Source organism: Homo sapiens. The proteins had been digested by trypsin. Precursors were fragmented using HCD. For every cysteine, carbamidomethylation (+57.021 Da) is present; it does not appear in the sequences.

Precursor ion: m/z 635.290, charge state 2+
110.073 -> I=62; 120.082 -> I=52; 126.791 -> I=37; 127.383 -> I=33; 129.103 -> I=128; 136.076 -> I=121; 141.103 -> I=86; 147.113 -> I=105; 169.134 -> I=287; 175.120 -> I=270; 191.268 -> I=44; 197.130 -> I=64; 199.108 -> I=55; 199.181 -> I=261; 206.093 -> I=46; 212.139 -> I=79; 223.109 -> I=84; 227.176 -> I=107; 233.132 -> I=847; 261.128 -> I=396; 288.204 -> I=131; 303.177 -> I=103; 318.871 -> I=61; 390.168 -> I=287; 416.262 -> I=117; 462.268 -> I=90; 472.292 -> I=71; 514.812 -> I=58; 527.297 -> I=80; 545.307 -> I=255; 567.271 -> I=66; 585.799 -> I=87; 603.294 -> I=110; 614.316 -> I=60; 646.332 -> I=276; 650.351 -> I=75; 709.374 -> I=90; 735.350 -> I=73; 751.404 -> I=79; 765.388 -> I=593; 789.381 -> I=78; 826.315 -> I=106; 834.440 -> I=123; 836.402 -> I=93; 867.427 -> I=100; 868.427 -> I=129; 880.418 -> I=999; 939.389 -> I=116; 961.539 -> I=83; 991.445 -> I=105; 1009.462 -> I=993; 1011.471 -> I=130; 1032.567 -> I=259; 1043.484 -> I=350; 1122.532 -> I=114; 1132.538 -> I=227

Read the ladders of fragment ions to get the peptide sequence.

The precursor's neutral mass is 1268.565 Da, given m/z 635.290 and charge 2+.

y fragments, read from the C-terminus, starting with one water and one proton (19.018):
y1 175.120: +156.102 = R
y2 288.204: +113.084 = L/I
y3 416.262: +128.058 = Q
y4 545.307: +129.045 = E
y6 765.388: +220.081 = a gap consistent with G + Y
y7 880.418: +115.030 = D
y8 1009.462: +129.044 = E
y9 1122.532: +113.070 = L/I
Subtract the last y ion from the whole peptide (MH+): 147.04 = M(+15.99)

b series, N-terminal end first, starting from the mass of a proton (1.007):
b2 261.128: +260.121 = a gap consistent with L/I + M(+15.99), or P + Y
b3 390.168: +129.040 = E

That gives M[+15.9949]LED<gap 220.081>EQLR; these steps do not settle the rest. Mass does not tell L from I, so L stands for either.

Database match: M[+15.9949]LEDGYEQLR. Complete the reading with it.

220.081: GY, 220.085 by calculation
Calculated mass 1268.571 Da; observed 1268.565 Da.

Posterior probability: 90%
Fragment annotation: {"imm(Y)": 136.08, "y1+": 175.12, "b2-CH4SO+": 197.13, "a2+": 233.13, "b2+": 261.13, "y2+": 288.20, "b3+": 390.17, "y3+": 416.26, "y4-H2O+": 527.30, "y4+": 545.31, "prec-CH4SO++": 603.29, "y6+": 765.39, "y7+": 880.42, "y8-H2O+": 991.45, "y8+": 1009.46, "y9+": 1122.53}